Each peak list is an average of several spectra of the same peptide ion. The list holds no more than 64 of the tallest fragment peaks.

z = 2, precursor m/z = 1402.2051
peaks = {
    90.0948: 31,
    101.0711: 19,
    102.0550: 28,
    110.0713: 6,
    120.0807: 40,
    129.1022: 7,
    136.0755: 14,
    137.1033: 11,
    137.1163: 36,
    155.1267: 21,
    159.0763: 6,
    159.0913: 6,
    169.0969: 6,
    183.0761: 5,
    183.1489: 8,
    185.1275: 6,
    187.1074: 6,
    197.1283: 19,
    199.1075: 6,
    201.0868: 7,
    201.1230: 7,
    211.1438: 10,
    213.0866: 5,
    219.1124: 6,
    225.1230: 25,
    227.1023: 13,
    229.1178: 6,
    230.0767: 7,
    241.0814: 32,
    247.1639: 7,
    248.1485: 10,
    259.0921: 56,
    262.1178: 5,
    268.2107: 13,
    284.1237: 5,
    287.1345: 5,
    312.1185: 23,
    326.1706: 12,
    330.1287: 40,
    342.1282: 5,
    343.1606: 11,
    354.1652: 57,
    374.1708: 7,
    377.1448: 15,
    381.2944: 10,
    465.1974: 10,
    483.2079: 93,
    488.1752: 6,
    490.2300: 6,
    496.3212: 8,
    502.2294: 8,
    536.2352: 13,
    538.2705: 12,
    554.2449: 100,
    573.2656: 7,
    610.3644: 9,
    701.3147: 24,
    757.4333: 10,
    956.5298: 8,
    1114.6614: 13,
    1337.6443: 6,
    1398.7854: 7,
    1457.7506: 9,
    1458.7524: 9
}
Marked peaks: 155.13 = y1 +K[+8.0142], 268.21 = y2 +L, 381.29 = y3 +L, 496.32 = y4 +D, 610.36 = y5 +N, 757.43 = y6 +F, 956.53 = y8 +AQ, 1457.75 = y12, 137.12 = y1-H2O, 225.12 = b2-NH3, 354.17 = b3-NH3, 483.21 = b4-NH3, 554.24 = b5-NH3, 701.31 = b6-NH3, 101.07 = a1, 159.08 = int. SA, 169.10 = int. VS-H2O, 183.08 = int. EA-H2O, 187.11 = int. VS, 199.11 = int. PE-CO, 201.09 = int. EA, 201.12 = int. DL-CO, 213.09 = int. DP, 219.11 = int. AF, 227.10 = int. PE, 229.12 = int. DL, 230.08 = int. ND, 241.08 = int. EE-H2O, 259.09 = int. EE, 262.12 = int. FN, 287.13 = int. SAQ, 312.12 = int. EEA-H2O, 330.13 = int. EEA, 342.13 = int. DPE, 343.16 = int. NDL, 374.17 = int. PEF, 377.14 = int. FND, 490.23 = int. FNDL, 502.23 = int. PEFQ, 573.27 = int. PEFQA, 102.06 = imm E, 120.08 = imm F, 1458.75 = y12 isotope
Possible peptides:
- QLEEAFVSAQKDPEFQAQFNDLLK[+8.0142]: 90%
Mods: a heavy SILAC label on K24; Formula: C120[13C]6H191N29[15N]2O41; Monoisotopic mass: 2802.3956 Da; Share of listed intensity explained: 79%; Residues whose order the peaks leave open: Q1-D12, P13-Q16, A17-Q18

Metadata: The sample under study is from Escherichia coli. Fragmentation type: HCD.